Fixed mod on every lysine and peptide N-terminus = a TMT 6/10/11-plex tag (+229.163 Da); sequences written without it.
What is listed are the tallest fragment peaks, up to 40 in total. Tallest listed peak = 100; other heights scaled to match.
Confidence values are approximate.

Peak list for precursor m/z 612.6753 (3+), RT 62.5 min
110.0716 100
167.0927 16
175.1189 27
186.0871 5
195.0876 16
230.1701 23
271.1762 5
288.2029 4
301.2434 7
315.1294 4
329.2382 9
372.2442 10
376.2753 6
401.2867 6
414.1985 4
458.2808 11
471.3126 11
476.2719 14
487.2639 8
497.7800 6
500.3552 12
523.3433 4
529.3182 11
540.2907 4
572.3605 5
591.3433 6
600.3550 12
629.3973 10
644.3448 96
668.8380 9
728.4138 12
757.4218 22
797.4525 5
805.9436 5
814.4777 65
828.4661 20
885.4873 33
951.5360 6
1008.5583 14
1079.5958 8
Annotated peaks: Imm-H (110.07) | internal-GH-28 (167.09) | y1 (175.12) | internal-GQ (186.09) | internal-GH (195.09) | whole tag (230.17) | y2-17 (271.18) | y2 (288.20) | a1 (301.24) | internal-GQE (315.13) | b1 (329.24) | y3 (401.29) | internal-GQEV (414.20) | b2 (458.28) | y8(2+) (476.27) | y4 (500.36) | b3 (529.32) | b9(2+) (540.29) | y5 (629.40) | b4 (644.34) | b11(2+) (668.84) | b5 (757.42) | y7-17 (797.45) | y7 (814.48) | b6 (828.47) | b7 (885.49) | y8 (951.54) | y9 (1008.56) | y10 (1079.60)
Interpretation: VEADIAGHGQEVLIR [almost certain, 99%]
Molecular formula: C77[13C]4H135N22[15N]O25 | Monoisotopic mass: 1835.0104 Da | Error: -3.4 ppm | Matched intensity: 87% | Bond coverage: 14 of 14 | Organism: Equus caballus | Measured neutral mass: 1835.004 Da

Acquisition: Organism: Equus caballus. The sample: strain: Warmblood; material: gluteus medius muscle; mixed groups: myofibrillar myopathy and control horses in one TMT10 set; extract: RIPA buffer protein extract, tryptic peptides. Digested with trypsin. The measurements were made on Q Exactive HF.